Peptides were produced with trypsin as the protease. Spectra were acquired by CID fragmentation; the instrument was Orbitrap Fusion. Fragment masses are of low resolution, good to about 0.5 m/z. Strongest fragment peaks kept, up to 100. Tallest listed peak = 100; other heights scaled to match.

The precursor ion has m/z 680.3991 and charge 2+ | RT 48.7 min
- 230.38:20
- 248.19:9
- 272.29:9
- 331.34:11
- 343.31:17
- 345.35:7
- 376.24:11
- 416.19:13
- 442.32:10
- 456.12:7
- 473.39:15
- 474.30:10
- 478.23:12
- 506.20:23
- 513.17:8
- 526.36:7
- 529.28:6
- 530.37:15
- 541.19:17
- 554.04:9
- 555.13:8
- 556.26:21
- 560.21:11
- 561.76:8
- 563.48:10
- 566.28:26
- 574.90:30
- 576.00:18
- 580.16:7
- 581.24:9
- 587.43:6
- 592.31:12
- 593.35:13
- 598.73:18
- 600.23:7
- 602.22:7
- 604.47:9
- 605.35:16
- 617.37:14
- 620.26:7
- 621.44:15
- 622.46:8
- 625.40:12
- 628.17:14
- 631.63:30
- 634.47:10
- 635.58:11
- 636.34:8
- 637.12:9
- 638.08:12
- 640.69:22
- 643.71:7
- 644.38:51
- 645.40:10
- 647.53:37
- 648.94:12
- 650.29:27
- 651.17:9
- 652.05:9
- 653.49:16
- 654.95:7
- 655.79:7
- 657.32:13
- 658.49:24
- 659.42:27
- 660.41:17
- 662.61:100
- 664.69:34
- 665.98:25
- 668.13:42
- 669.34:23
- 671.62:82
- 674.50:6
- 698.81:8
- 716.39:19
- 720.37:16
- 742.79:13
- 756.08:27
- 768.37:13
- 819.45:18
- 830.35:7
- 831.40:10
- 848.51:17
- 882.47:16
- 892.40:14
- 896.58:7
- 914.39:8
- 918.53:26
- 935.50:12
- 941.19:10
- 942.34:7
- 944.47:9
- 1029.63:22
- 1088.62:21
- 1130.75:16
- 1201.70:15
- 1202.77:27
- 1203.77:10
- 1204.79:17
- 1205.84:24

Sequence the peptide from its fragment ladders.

The neutral mass calculated from the precursor m/z 680.3991 and charge 2+ is 1358.784 Da.

y series (read from the C-terminus; start 19.018, water plus a proton):
y2 272.29: +253.27 = a gap that could be P + R
y 442.32: +170.03 = a gap that could be A + V, or G + L/I
y 541.19: +98.87 = V
y 768.37: +227.18 = a gap that could be A + R, or L/I + N, or Q + V
y 882.47: +114.10 = N
y 1029.63: +147.16 = F
Taking the last y ion from MH+ leaves 330.16 = T with the terminal +229.16

b series, N-terminal residue first, counted from a proton (1.007):
b1 331.34: +330.33 = T with the terminal +229.16
b2 478.23: +146.89 = F
b3 592.31: +114.08 = N
b4 720.37: +128.06 = Q
b5 819.45: +99.08 = V
b6 918.53: +99.08 = V
b 1088.62: +170.09 = a gap that could be A + V, or G + L/I
From the end of the b ladder to the whole peptide (MH+, less water): 253.16 = a gap that could be P + R

Result: [+229.1629]-TFNQVV[170.09 Da][253.27 Da], incomplete where a mass is shown.

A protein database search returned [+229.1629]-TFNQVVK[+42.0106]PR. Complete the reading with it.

170.09: K[+42.0106], 170.106 by calculation
253.27: PR, 253.154 by calculation
The whole peptide comes to 1358.787 Da, against 1358.784 measured.

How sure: 99%
Peak assignments: y2 272.29, b1 331.34, y3 442.32, b2 478.23, y4 541.19, b3 592.31, p-H2O++ 671.62, b4 720.37, y6 768.37, b5 819.45, y7 882.47, b6 918.53, y8 1029.63, b7 1088.62